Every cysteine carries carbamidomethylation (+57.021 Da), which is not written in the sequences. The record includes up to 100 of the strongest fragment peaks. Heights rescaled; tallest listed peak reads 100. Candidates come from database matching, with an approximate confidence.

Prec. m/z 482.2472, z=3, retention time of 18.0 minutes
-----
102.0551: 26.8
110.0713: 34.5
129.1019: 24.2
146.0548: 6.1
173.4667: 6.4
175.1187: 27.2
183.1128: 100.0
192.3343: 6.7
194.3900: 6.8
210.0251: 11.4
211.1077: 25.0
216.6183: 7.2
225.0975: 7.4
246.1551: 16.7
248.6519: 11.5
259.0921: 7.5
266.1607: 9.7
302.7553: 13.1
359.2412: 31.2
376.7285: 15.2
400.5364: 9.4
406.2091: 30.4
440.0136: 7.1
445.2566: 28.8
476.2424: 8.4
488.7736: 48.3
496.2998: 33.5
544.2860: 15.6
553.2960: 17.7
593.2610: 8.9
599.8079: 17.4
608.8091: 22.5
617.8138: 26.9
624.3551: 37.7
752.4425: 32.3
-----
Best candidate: [-17.0265]-QVEESHKQHLAR
Posterior probability: 99%
Mods: cyclisation to pyroglutamate on the N-terminus
Elemental formula: C61H97N21O20
Calculated mass: 1443.7219 Da
Precursor mass error: -1.5 ppm
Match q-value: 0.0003
Peak labels: 102.0551 immonium E, 110.0713 immonium H, 175.1187 y1, 183.1128 a2, 211.1077 b2, 225.0975 SH internal, 246.1551 y2, 248.6519 y4++, 259.0921 EE internal, 266.1607 HK internal, 359.2412 y3, 376.7285 y6++, 445.2566 y7++, 476.2424 p-H2O+++, 488.7736 y8++, 496.2998 y4, 544.2860 y9-H2O++, 553.2960 y9++, 608.8091 y10-H2O++, 617.8138 y10++, 624.3551 y5, 752.4425 y6

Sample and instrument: Species in the dataset: Mus musculus and Rattus norvegicus. Digest: trypsin.